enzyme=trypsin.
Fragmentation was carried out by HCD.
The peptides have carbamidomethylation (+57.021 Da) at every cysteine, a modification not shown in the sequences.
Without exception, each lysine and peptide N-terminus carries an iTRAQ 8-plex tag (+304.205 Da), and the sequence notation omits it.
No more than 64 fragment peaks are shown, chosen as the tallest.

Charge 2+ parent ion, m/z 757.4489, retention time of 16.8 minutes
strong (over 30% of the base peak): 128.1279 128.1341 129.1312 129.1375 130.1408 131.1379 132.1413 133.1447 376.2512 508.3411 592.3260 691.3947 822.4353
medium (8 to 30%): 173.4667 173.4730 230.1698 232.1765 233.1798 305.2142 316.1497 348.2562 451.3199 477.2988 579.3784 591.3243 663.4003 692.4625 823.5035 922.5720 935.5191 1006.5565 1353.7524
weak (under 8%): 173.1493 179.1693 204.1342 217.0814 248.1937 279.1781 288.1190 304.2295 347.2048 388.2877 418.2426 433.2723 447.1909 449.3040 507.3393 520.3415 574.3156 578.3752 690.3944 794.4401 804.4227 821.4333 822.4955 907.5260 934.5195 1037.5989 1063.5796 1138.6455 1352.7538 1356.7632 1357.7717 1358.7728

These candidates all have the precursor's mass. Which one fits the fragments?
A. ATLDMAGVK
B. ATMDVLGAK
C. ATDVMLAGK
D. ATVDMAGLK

C: ATDVMLAGK. A count of matched b and y ions gives 6 for A, 10 for B, 16 for C and 10 for D.

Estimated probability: 0.99
Identified fragments:
m/z 451.32: y1+
m/z 508.34: y2+
m/z 579.38: y3+
m/z 692.46: y4+
m/z 823.50: y5+
m/z 922.57: y6+
m/z 1037.60: y7+
m/z 1138.65: y8+
m/z 376.25: b1+
m/z 477.30: b2+
m/z 592.33: b3+
m/z 691.39: b4+
m/z 822.44: b5+
m/z 935.52: b6+
m/z 1006.56: b7+
m/z 1063.58: b8+
m/z 574.32: b3-H2O+
m/z 804.42: b5-H2O+
m/z 348.26: a1+
m/z 449.30: a2+
m/z 663.40: a4+
m/z 794.44: a5+
m/z 907.53: a6+
m/z 316.15: internal-TDV
m/z 447.19: internal-TDVM
m/z 305.21: tag ion